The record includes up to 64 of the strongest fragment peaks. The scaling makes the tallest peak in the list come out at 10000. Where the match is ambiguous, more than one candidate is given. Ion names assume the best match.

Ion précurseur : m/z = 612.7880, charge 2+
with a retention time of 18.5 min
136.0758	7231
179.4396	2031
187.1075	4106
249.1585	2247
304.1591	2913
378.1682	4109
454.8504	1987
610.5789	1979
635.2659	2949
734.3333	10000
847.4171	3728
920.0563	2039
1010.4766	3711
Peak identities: y_2 at 304.16; y_5 at 635.27; y_6 at 734.33; y_7 at 847.42; y_8 at 1010.48; b_3 at 378.17; a_2 at 187.11; immonium Y at 136.08
Putative peptide: DVYIVDTDER, 99%
Modifications: none | Elemental formula: C52H81N13O21 | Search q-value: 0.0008 | Source protein: FAD-binding oxidoreductase (CPZ25_002245, A0A4P9C684) | Residues: 311-320 | Taxon: Eubacterium maltosivorans | Stretches of unproven order: D1-V2, D6-D8, E9-R10

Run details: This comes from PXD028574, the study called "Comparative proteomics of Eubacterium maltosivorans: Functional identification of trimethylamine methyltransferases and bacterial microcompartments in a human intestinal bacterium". Source organism: Eubacterium maltosivorans. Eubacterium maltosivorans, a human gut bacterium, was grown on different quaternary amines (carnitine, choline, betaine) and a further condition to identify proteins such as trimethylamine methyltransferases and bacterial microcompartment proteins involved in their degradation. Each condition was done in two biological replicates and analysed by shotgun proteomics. Digestion of the proteins employed trypsin. Instrument: Orbitrap Exploris 480, HCD.